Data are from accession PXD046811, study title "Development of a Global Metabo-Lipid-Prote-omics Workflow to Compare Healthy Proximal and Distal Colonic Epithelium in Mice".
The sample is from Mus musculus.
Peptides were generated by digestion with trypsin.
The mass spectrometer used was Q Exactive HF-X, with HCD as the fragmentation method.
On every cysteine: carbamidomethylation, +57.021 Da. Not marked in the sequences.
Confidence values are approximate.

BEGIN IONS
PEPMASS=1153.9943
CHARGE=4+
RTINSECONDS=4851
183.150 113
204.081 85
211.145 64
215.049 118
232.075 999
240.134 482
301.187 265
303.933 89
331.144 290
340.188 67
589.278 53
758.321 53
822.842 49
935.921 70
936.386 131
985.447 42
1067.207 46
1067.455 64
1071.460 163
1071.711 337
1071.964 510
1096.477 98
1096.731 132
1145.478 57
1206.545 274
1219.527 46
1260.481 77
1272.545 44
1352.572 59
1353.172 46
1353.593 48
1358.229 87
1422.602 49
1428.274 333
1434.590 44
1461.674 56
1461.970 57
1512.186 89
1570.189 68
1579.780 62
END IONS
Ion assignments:
y3: 301.19
y5: 589.28
y8: 985.45
y12++: 758.32
y13++: 822.84
y15++: 935.92
y20++: 1206.55
y25++: 1512.19
y31+++: 1272.55
y33+++: 1358.23
y35+++: 1428.27
y35++++: 1071.46
b2: 232.08
b3: 331.14
y9-NH3: 1096.48
a2: 204.08
int(PI-CO): 183.15
int(PI): 211.15
int(PIE): 340.19
y35++++ iso1: 1071.71
y35++++ iso2: 1071.96
Candidate: ACVPIEQCGCYHN[Deamidated]GVYYEPEESVLIENCQQHCVCQPGK
ID confidence: tentative
Other contenders: ACVPIEQCGCYHNGVYYEPEESVLIENCQQHCVCQPGK via the M+1 peak (doubtful)
Measured neutral mass: 4611.948 Da